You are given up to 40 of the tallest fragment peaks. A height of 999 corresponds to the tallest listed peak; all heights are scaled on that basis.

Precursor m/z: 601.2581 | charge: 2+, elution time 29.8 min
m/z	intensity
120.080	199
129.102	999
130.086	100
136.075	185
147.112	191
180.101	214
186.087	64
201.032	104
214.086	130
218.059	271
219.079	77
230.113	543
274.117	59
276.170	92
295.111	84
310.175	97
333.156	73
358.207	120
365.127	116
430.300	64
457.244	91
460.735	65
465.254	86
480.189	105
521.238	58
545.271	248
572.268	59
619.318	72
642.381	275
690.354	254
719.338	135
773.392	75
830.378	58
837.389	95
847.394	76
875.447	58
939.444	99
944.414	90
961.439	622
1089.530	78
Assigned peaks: 230.113 (y2), 358.207 (y3), 619.318 (y5), 690.354 (y6), 837.389 (y7), 218.059 (b2), 365.127 (b3), 773.392 (y7-64), 333.156 (int(ANF)), 480.189 (int(FM[Oxidation]AN)), 120.080 (imm. F)
Possible identities:
* GC[Carbamidomethyl]FM[Oxidation]ANFKPN	0.99
Molecular formula: C52H76N14O15S2
Calculated mass: 1200.5056 Da
Matched intensity: 30%
Backbone bonds with an ion: 6 of 9
Protein's organism: Flavobacterium johnsoniae
Order not shown by the fragments: G1-C2, N6-F7, P9-N10

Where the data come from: This sample is of Flavobacterium johnsoniae UW101 origin. The digesting enzyme was trypsin. Measured on Orbitrap Fusion Lumos.